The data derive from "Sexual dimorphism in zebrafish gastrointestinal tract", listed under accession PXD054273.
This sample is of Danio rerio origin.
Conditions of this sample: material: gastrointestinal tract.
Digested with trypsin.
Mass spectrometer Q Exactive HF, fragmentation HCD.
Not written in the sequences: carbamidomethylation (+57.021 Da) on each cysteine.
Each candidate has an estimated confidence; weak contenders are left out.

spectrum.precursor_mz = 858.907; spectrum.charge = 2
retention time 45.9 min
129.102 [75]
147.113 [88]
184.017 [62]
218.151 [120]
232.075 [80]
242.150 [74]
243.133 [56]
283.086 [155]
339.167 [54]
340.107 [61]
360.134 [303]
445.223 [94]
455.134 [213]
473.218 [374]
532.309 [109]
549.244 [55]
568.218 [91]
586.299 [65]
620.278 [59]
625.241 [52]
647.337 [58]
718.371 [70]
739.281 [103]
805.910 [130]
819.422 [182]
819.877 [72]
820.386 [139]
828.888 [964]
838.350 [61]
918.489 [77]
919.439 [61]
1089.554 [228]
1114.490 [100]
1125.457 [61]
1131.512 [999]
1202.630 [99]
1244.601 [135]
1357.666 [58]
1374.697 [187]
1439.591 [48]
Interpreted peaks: 147.113 [y1 +K] | 549.244 [y4 +NQC] | 620.278 [y5 +A] | 919.439 [y8 +EGL] | 1131.512 [y10 +PD] | 1244.601 [y11 +I] | 1357.666 [y12 +L] | 232.075 [b2 +AC] | 360.134 [b3 +Q] | 473.218 [b4 +L] | 586.299 [b5 +I] | 129.102 [y1-H2O] | 1114.490 [y10-NH3] | 445.223 [a4] | 242.150 [int(GLA)]
Candidate: ACQLIPDEGLANQCK (prob. 0.99)
Modifications: only the fixed ones; Intensity explained: 43%; Cleavages seen: 8 of 14; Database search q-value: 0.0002; From protein: Prosaposin (psap, E7FCT1); Protein positions: 91-105; Taxon: Danio rerio; Observed mass: 1715.799 Da; Residues the ladder does not order: A1-C2, P6-D7, E8-L10, N12-C14